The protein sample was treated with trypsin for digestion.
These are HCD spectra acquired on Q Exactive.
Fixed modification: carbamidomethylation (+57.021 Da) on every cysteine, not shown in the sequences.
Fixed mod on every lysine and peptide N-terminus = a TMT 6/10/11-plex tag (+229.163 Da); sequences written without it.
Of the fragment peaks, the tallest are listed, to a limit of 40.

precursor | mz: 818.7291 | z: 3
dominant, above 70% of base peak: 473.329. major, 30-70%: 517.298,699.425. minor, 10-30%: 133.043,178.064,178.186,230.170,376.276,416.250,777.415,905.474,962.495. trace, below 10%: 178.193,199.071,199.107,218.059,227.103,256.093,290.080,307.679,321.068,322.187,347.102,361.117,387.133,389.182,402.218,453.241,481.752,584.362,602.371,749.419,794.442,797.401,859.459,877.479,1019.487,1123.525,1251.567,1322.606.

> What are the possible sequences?
#1 WTPYQGCEALCCPEPK - 0.99

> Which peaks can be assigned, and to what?
Imm-C(cam) 133.04, internal TP 199.11, internal GC 218.06, internal PE 227.10, cleaved tag 230.17, internal CE 290.08, internal CC 321.07, internal GCE 347.10, internal CEA 361.12, y_1 376.28, internal CPE 387.13, internal PYQ 389.18, b_1 416.25, y_2 473.33, b_2 517.30, y_3-18 584.36, y_3 602.37, y_4 699.43, a_4 749.42, b_4 777.42, y_5 859.46, a_5 877.48, b_5 905.47, b_6 962.50, y_6 1019.49, b_8 1251.57, b_9 1322.61

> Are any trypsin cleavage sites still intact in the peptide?
There are none.